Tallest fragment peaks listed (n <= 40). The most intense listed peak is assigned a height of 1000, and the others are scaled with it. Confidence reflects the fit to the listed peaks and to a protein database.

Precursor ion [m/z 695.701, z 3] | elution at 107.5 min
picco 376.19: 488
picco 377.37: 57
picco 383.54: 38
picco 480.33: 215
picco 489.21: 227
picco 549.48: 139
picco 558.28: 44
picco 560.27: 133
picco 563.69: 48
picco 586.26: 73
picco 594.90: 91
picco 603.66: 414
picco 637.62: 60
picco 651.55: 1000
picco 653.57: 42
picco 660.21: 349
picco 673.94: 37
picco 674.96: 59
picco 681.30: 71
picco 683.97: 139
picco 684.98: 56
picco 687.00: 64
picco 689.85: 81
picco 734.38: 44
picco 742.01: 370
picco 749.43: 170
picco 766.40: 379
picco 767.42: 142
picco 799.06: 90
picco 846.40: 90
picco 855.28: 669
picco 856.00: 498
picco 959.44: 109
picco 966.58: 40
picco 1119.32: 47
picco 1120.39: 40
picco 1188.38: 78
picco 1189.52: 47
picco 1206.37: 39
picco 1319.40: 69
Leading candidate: [TMT6plex]-C[Carbamidomethyl]GGLDNIC[Carbamidomethyl]SIYNLK[TMT6plex] 0.99
Monoisotopic mass: 2084.0800 Da | Intensity explained: 81% | Bonds covered: 8 of 13 | Specificity: one end was not made by the enzyme
Marked peaks: 376.19 y_1, 377.37 y_1 iso1, 480.33 b_7 2+, 489.21 y_2, 560.27 b_8 2+, 563.69 y_7 2+, 586.26 y_3-NH3, 594.90 b_9-H2O 2+, 603.66 b_9 2+, 651.55 b_10-H2O 2+, 660.21 b_10 2+, 689.85 parent-H2O 3+, 742.01 b_11 2+, 749.43 y_4-NH3, 766.40 y_4, 767.42 y_4 iso1, 799.06 b_12 2+, 846.40 b_6, 855.28 b_13 2+, 959.44 b_7, 966.58 y_6, 1119.32 b_8, 1120.39 b_8 iso1, 1188.38 b_9-H2O, 1189.52 b_9-H2O iso1, 1206.37 b_9, 1319.40 b_10

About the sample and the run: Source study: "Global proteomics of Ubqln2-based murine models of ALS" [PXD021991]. Species listed for the study: Homo sapiens and Mus musculus. The sample: material: hippocampus; tmt channels: Ubqln2 knockout and wild type littermates mixed; method: TMT10-plex SPS-MS3, Orbitrap Fusion; fraction: 1. The sample was digested using trypsin. Fragmentation method: CID. Expect fragment mass errors of up to 0.5 m/z.